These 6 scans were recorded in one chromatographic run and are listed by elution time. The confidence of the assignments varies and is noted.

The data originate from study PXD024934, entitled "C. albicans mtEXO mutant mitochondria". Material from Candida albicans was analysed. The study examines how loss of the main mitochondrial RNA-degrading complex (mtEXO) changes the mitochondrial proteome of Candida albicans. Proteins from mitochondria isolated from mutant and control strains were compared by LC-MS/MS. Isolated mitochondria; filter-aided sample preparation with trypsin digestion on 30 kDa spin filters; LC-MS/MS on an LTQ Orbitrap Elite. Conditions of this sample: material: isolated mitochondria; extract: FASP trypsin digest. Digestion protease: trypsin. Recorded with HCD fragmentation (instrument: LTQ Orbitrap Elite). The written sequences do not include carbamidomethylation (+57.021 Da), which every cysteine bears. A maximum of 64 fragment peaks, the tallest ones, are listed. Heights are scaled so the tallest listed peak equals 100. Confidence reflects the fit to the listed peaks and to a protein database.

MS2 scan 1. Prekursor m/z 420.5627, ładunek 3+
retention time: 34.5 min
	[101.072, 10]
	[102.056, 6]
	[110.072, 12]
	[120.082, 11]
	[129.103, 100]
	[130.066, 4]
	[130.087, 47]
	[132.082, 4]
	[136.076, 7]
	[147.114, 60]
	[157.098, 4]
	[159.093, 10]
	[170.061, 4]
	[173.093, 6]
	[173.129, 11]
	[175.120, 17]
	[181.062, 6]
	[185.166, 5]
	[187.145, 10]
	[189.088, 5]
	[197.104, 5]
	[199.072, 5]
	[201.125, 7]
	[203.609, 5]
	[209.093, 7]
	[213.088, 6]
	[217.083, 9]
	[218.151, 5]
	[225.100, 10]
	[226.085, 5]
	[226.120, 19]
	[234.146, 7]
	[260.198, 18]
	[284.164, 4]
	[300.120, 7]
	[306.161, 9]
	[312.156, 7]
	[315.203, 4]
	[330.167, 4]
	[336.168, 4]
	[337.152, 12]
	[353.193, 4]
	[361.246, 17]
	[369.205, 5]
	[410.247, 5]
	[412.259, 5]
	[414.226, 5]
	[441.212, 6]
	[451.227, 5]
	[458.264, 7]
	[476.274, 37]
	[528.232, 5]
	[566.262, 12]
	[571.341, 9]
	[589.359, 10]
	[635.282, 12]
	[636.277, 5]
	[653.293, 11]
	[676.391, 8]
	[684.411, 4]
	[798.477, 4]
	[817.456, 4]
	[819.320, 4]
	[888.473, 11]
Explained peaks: 101.072 a1 | 129.103 y1-H2O | 130.087 y1-NH3 | 147.114 y1 | 173.129 SL-CO internal | 189.088 DT-CO internal | 199.072 DT-H2O internal | 201.125 SL internal | 213.088 PD internal | 217.083 DT internal | 225.100 b2-H2O | 226.085 b2-NH3 | 226.120 b4-NH3²⁺ | 260.198 y2 | 300.120 PDS internal | 312.156 LDT-H2O internal | 330.167 LDT internal | 353.193 b3-H2O | 361.246 y3 | 414.226 parent-H2O³⁺ | 458.264 y4-H2O | 476.274 y4 | 528.232 PDSLD internal | 566.262 b5-NH3 | 589.359 y5 | 653.293 b6-NH3 | 676.391 y6 | 888.473 y8
Plausible peptides:
- QNKPDSLDTLK isolated at M+1 | 99%
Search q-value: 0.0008
Protein's organism: Candida albicans

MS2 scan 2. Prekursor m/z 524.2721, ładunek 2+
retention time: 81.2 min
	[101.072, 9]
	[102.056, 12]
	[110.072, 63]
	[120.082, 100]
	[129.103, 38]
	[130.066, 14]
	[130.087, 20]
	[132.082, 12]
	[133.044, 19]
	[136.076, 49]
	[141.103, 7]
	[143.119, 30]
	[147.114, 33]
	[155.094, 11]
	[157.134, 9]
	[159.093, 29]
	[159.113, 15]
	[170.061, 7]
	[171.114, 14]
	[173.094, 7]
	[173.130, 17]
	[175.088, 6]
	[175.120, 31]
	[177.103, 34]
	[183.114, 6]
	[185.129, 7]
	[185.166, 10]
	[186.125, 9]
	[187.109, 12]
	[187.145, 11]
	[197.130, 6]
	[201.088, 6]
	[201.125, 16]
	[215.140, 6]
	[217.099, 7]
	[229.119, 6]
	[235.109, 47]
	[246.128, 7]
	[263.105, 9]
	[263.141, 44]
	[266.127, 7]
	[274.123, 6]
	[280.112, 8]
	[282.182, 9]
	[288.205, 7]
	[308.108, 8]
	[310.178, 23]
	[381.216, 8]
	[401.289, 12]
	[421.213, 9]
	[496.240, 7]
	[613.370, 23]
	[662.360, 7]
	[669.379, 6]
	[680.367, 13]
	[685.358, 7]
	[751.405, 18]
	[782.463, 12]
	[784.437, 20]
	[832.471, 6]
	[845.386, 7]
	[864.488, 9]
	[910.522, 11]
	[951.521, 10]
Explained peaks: 120.082 F immonium | 175.120 y1 | 235.109 a2 | 263.105 b2 | 288.205 y2 | 401.289 y3 | 613.370 y5 | 784.437 y7
Plausible peptides:
- DFGNPDLLR isolated at M+1 | 75%
- something unlisted | 25%

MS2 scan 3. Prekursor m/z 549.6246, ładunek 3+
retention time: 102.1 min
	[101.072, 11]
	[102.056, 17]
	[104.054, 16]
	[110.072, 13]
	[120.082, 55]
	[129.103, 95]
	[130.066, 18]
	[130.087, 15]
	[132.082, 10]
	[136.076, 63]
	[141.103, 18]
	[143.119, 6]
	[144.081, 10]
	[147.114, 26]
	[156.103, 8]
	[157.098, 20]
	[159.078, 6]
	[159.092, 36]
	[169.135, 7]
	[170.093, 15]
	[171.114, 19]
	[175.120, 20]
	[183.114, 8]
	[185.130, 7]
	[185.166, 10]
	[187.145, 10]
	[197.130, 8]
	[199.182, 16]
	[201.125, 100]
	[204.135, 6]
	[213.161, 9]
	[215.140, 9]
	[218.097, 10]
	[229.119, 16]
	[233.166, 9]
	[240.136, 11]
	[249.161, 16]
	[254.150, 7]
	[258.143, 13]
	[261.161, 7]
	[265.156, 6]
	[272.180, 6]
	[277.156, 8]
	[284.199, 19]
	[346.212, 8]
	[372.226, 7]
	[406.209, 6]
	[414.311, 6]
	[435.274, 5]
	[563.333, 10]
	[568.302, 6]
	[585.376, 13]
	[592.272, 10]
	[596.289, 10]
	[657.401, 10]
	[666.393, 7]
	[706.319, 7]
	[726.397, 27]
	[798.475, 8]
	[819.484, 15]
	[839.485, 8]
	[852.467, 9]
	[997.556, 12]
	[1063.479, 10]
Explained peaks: 101.072 Q immonium | 102.056 E immonium | 104.054 M immonium | 129.103 y1-H2O | 130.087 y1-NH3 | 147.114 y1 | 201.125 a2 | 229.119 b2 | 258.143 y2-NH3 | 346.212 y3 | 596.289 y10²⁺ | 706.319 y6 | 1063.479 y9
Plausible peptides:
- DILLKDELDNMAQK isolated at M+1 | 90%
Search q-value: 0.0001
Protein's organism: Candida albicans

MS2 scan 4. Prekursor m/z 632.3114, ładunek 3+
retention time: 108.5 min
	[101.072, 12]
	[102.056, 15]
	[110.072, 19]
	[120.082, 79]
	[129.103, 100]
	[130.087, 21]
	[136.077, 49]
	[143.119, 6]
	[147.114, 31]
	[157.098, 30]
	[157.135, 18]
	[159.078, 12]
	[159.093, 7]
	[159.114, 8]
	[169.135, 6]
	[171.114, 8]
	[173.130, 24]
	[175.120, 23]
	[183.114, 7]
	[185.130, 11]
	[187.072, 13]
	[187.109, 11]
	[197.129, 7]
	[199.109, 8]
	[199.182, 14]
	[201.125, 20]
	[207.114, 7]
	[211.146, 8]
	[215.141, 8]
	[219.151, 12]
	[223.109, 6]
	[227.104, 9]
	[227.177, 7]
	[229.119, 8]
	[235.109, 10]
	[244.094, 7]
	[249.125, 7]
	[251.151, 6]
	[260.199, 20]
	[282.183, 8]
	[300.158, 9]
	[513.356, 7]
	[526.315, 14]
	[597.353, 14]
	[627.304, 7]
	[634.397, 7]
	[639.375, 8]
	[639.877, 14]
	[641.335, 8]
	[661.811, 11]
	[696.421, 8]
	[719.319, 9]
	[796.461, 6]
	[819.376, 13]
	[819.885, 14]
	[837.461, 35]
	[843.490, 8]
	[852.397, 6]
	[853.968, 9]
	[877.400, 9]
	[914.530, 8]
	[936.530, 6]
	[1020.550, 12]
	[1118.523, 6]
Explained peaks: 101.072 Q immonium | 110.072 H immonium | 120.082 F immonium | 129.103 a2 | 130.087 y1-NH3 | 147.114 y1 | 157.098 b2 | 260.199 y2 | 661.811 y11²⁺ | 719.319 y12²⁺ | 819.376 y14²⁺ | 819.885 y14²⁺ iso1 | 1118.523 y9
Plausible peptides:
- GVVSLDGFDHDDFTQLK isolated at M+2 | 90%
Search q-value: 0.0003
Protein's organism: Candida albicans

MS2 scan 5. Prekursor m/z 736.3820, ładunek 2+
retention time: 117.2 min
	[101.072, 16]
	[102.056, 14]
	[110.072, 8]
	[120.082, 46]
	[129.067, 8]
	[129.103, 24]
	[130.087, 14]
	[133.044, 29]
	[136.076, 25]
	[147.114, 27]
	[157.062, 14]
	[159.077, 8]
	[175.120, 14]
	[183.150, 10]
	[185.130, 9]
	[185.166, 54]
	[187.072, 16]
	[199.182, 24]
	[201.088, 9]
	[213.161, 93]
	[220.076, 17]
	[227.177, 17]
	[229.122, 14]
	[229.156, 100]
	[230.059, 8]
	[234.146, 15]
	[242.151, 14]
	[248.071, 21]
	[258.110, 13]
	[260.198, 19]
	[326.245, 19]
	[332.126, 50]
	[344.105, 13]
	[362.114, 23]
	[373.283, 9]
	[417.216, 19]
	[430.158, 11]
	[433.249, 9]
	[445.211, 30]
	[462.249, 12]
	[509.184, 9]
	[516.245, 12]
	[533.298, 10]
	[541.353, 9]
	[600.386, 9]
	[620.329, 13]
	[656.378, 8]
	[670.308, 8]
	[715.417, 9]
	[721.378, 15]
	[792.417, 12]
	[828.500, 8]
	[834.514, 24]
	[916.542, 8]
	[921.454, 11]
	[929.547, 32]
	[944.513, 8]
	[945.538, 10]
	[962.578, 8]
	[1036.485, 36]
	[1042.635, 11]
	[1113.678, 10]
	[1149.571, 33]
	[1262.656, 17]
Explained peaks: 101.072 Q immonium | 120.082 F immonium | 129.103 y1-H2O | 130.087 y1-NH3 | 133.044 a1 | 136.076 Y immonium | 147.114 y1 | 220.076 a2 | 230.059 b2-H2O | 248.071 b2 | 260.198 y2 | 344.105 b3-H2O | 362.114 b3 | 373.283 y3 | 509.184 b4 | 834.514 y7 | 945.538 y8-NH3 | 962.578 y8
Plausible peptides:
- CSNFQGYLQILK isolated at M+1 | 99%
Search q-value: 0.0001
Protein's organism: Candida albicans

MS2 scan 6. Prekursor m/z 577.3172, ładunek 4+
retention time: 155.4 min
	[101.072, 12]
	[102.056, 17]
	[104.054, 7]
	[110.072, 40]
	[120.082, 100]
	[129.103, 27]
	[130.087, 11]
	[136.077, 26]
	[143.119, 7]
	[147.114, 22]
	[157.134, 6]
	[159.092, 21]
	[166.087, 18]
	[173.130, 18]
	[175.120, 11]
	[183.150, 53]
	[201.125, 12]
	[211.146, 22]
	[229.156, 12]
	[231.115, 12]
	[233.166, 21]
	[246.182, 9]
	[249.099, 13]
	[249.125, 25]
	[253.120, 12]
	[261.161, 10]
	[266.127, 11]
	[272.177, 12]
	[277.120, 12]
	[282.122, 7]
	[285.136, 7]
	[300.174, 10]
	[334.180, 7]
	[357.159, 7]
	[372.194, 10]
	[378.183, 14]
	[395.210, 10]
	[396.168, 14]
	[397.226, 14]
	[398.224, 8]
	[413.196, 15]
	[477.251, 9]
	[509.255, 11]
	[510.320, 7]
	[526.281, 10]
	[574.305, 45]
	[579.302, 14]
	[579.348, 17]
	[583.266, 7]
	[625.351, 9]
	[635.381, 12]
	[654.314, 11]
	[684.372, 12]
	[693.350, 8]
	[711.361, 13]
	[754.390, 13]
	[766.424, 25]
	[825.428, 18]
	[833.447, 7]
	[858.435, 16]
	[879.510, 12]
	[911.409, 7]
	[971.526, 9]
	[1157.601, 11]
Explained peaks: 101.072 a1 | 102.056 E immonium | 110.072 H immonium | 120.082 F immonium | 129.103 y1-H2O | 130.087 y1-NH3 | 147.114 y1 | 159.092 W immonium | 183.150 LP-CO internal | 201.125 y2-NH3 | 211.146 LP internal | 233.166 FL-CO internal | 249.099 b2-NH3 | 261.161 FL internal | 266.127 b2 | 272.177 IW-CO internal | 285.136 HF internal | 300.174 IW internal | 357.159 PVC internal | 378.183 y3 | 396.168 b3-NH3 | 397.226 PIW internal | 398.224 HFL internal | 413.196 b3 | 477.251 y4 | 509.255 b4-NH3 | 526.281 b4 | 574.305 y5 | 579.302 y9²⁺ | 625.351 b5 | 684.372 y11²⁺ | 711.361 y6 | 754.390 b6 | 825.428 b7 | 858.435 y7 | 971.526 y8 | 1157.601 y9
Plausible peptides:
- QHFLVEALPIWLFHPVCAK isolated at M+1 | 99%
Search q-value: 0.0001
Protein's organism: Candida albicans